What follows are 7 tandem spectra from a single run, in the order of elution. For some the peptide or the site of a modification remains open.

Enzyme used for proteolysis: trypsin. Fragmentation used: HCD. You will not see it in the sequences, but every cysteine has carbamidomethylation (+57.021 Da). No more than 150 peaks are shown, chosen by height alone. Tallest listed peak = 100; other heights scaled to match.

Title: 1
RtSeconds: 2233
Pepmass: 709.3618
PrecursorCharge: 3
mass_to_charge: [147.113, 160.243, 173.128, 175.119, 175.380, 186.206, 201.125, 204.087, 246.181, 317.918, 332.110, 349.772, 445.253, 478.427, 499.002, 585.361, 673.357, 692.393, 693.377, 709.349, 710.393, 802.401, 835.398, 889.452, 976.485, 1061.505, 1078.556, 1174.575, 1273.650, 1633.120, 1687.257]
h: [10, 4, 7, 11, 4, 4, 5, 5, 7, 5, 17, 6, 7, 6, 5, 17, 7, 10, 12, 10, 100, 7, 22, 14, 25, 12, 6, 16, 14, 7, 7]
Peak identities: no ion series assigned
Interpretation: no confident match

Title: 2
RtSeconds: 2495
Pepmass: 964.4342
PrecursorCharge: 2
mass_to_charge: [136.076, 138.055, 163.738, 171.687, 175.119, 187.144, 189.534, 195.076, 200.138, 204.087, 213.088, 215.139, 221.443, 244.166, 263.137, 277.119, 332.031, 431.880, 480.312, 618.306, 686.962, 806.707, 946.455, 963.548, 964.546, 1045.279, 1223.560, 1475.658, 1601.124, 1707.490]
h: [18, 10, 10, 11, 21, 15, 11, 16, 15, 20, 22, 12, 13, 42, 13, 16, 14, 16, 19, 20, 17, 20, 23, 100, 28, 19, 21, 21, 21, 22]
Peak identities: no ion series assigned
Interpretation: no confident match

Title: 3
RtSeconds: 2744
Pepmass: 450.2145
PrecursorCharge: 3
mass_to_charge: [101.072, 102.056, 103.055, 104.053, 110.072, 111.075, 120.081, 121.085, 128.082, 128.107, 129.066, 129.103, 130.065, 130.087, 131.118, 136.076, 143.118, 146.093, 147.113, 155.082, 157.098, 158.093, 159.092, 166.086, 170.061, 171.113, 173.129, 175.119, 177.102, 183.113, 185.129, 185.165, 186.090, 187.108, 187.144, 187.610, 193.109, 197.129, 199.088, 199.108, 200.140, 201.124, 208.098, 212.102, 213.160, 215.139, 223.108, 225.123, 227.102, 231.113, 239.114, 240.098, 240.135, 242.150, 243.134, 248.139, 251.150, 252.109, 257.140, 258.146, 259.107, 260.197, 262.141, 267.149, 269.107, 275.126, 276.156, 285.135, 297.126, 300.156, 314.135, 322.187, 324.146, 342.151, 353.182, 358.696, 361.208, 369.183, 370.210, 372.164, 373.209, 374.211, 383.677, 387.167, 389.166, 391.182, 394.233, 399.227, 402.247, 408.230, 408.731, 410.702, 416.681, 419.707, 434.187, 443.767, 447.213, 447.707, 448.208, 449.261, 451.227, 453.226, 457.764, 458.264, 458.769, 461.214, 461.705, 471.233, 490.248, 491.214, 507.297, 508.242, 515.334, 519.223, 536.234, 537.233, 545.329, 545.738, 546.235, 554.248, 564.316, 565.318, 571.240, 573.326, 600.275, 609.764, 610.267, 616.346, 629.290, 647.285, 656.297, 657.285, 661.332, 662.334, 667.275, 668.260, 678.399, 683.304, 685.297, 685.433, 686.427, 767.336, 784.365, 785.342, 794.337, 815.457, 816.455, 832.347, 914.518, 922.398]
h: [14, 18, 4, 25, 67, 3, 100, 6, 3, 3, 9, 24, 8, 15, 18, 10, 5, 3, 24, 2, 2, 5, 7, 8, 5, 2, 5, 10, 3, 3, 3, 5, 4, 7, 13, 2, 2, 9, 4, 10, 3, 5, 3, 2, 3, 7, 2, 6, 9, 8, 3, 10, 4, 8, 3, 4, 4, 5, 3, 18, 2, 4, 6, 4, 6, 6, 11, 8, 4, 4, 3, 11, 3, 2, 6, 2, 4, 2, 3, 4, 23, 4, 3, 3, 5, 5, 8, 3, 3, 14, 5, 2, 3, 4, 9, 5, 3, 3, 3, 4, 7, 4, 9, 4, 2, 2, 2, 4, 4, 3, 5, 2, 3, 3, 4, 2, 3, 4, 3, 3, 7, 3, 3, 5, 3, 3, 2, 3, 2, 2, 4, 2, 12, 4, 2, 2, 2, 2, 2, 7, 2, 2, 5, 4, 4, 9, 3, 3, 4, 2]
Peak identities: no ion series assigned
Interpretation: none found

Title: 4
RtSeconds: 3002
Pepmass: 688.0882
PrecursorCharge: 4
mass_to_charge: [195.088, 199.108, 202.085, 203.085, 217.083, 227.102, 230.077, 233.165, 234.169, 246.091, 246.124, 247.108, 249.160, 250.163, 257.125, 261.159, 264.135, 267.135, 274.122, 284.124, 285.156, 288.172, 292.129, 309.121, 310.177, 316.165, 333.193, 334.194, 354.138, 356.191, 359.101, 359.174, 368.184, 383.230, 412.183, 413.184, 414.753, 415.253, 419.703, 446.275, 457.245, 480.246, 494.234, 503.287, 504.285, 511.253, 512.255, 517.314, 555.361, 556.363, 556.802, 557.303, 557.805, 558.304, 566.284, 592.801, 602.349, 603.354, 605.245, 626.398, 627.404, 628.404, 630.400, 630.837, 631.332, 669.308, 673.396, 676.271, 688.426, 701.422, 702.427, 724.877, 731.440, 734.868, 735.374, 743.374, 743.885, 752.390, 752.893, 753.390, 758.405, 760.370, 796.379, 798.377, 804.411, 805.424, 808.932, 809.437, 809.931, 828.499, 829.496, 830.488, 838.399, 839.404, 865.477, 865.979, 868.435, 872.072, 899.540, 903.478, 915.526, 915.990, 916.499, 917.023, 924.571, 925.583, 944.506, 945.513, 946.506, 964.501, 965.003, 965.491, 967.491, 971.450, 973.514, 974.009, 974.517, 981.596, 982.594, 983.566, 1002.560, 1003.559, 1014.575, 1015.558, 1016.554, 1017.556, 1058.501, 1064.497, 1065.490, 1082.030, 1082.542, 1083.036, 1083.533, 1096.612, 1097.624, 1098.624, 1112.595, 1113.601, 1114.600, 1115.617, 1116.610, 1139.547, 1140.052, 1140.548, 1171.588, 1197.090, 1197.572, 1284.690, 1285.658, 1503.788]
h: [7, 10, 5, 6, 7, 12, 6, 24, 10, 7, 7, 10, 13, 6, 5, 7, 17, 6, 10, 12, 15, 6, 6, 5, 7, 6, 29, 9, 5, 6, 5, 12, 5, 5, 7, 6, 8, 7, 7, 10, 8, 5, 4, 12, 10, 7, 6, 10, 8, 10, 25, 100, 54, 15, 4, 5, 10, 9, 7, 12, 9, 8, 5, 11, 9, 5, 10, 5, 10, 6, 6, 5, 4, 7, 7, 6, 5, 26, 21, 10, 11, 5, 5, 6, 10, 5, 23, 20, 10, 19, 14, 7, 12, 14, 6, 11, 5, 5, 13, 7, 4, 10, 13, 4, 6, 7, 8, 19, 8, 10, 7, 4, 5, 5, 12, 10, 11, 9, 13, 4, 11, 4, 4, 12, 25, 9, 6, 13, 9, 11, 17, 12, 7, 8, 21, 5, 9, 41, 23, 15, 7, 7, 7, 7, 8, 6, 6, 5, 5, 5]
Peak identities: 316.165 (y3-NH3) | 333.193 (y3) | 334.194 (y3 isotope) | 446.275 (y4) | 494.234 (b4) | 517.314 (y5) | 630.400 (y6) | 731.440 (y7) | 965.491 (y18(2+))
Interpretation: QFFAPDNAASCVPCPAWVTLALASR, probability 55%
Probable second peptide in the scan: IFPADQVVGEAVK, 2+, precursor 686.88. Ions: 261.159 (b2) | 602.349 (y6) | 701.422 (y7) | 944.506 (y9) | 1112.595 (y11)

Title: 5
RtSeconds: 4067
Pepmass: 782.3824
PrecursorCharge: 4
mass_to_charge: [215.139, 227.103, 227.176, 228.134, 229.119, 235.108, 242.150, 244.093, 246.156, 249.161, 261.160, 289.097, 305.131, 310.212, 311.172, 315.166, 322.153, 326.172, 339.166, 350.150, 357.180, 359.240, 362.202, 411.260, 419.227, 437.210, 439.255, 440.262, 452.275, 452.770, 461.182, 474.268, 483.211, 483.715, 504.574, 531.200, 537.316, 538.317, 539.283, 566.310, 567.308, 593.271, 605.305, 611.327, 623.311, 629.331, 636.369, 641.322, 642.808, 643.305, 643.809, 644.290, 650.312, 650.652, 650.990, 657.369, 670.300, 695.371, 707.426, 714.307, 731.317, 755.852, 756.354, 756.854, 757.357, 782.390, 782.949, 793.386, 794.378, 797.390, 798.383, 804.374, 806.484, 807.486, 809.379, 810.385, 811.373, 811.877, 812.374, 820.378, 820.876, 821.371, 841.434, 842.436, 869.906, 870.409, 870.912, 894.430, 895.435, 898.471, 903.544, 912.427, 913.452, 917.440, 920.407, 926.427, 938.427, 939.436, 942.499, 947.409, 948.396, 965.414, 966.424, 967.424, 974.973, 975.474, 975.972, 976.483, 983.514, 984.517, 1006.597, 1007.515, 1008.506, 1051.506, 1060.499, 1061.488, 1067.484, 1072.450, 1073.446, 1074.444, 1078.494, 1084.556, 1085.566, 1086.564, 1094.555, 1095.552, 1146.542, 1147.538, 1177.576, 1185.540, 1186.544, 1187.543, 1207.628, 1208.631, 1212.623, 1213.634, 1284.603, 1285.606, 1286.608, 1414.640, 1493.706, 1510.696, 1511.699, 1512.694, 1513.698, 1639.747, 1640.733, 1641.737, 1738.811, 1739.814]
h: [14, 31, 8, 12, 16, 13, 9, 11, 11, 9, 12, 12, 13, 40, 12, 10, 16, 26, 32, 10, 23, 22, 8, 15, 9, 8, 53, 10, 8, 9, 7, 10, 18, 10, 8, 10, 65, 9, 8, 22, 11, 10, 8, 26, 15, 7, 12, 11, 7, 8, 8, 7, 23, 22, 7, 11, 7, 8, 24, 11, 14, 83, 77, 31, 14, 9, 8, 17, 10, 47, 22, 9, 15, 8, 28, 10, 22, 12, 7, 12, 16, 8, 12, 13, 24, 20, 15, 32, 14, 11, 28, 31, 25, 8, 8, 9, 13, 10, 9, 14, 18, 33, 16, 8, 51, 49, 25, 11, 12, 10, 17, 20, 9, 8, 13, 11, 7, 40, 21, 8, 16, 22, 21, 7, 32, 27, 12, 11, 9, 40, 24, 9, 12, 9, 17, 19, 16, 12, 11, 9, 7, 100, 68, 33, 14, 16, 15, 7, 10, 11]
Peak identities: no ion series assigned
Interpretation: unknown
Seems to contain ions of: YASICQANGLVPIVEPEVLCDGEHDLAR, 4+, precursor 782.13. Ions: 235.108 (b2) | 246.156 (y2) | 359.240 (y3) | 474.268 (y4) | 611.327 (y5) | 797.390 (y7) | 965.414 (b9) | 1072.450 (y9) | 1078.494 (b10) | 1185.540 (y10) | 1284.603 (y11) | 1510.696 (y13) | 1639.747 (y14) | 1738.811 (y15)

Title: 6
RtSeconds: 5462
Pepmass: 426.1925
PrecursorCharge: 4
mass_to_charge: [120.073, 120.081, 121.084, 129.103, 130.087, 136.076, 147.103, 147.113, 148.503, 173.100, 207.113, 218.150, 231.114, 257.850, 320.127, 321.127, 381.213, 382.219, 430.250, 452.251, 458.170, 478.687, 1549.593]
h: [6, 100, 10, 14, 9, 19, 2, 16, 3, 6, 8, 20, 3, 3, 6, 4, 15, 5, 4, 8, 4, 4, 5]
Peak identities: no ion series assigned
Interpretation: unknown

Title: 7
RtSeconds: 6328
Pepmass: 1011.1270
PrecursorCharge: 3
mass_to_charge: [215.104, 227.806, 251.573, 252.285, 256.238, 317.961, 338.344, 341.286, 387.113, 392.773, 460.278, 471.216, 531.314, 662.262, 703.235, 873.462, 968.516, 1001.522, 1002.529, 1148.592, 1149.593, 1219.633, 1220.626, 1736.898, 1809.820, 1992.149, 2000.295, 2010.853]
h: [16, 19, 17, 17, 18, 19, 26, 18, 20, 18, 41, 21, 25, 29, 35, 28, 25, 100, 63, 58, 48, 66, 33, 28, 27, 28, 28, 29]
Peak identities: no ion series assigned
Interpretation: no confident match